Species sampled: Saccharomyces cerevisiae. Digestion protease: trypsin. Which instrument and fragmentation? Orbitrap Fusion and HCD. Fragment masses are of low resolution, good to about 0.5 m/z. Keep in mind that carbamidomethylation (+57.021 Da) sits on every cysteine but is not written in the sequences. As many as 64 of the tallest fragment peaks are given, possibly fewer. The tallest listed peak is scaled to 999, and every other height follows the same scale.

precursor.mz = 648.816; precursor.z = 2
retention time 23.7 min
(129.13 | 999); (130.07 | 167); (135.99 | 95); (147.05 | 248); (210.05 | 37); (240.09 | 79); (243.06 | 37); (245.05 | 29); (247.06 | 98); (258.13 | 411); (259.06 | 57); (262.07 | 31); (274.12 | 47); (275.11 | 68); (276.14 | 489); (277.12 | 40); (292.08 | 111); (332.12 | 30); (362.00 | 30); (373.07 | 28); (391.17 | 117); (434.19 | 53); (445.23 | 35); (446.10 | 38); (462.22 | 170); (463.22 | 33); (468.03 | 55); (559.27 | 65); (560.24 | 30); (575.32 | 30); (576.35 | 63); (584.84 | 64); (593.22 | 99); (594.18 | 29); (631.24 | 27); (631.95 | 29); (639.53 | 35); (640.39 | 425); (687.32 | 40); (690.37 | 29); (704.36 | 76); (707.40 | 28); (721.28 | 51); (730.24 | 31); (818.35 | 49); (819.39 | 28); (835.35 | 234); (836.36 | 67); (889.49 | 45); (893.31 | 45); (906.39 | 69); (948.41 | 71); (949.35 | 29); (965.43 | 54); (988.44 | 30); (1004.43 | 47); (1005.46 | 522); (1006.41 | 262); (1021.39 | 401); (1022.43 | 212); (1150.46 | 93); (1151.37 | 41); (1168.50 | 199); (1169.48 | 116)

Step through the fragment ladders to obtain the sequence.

For precursor m/z 648.816 and charge 2+: neutral mass 1295.617 Da.

y ladder from the C-terminus, baseline water + proton = 19.018:
y1 147.05: +128.03 = K/Q
y2 276.14: +129.09 = E
y3 391.17: +115.03 = D
y5 593.22: +202.05 = possibly A + M, or D + S, or T + T (order not shown)
y6 721.28: +128.06 = K/Q
y8 948.41: +227.13 = possibly A + R, or K/Q + V, or L/I + N (order not shown)
y9 1005.46: +57.05 = G
y10 1168.50: +163.04 = Y
Mass difference, last y ion to MH+: 128.12 = K/Q

Take a proton (1.007) as the start and read the b series from the N-terminus:
b2 292.08: +291.07 = possibly C(+57.02) + M, or K/Q + Y (order not shown)
b? 576.35: +284.27 = possibly F + H, or H + M(+15.99), or K/Q + R (order not shown)
b? 704.36: +128.01 = K/Q
b? 906.39: +202.03 = possibly A + M, or D + S, or T + T (order not shown)
b? 1021.39: +115.00 = D
b? 1150.46: +129.07 = E
The whole peptide (MH+ - H2O) lies 128.15 above the last b ion, matching K/Q

Result: (K/Q)YG[gap 227.13](K/Q)[gap 202.03]DE(K/Q), incomplete where a mass is shown.

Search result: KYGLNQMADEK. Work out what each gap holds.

227.13: LN, 227.127 by calculation
202.03: MA, 202.078 by calculation
Whole peptide: calculated 1295.618 Da, measured 1295.617.

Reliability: 0.99
Fragment ions: 129.13 is y1-H2O | 135.99 is imm Y | 147.05 is y1 | 258.13 is y2-H2O | 274.12 is b2-H2O | 275.11 is b2-NH3 | 276.14 is y2 | 292.08 is b2 | 332.12 is b3-NH3 | 373.07 is y3-H2O | 391.17 is y3 | 434.19 is a4 | 462.22 is y4 or b4 | 559.27 is b5-NH3 | 560.24 is b5-NH3 13C | 576.35 is b5 | 584.84 is y10^2 | 593.22 is y5 | 594.18 is y5 13C | 687.32 is b6-NH3 | 704.36 is b6 | 721.28 is y6 | 835.35 is y7 or b7 | 906.39 is b8 | 948.41 is y8 | 949.35 is y8 13C | 988.44 is y9-NH3 | 1004.43 is b9-NH3 | 1005.46 is y9 | 1006.41 is y9 13C | 1021.39 is b9 | 1022.43 is b9 13C | 1150.46 is b10 | 1168.50 is y10 | 1169.48 is y10 13C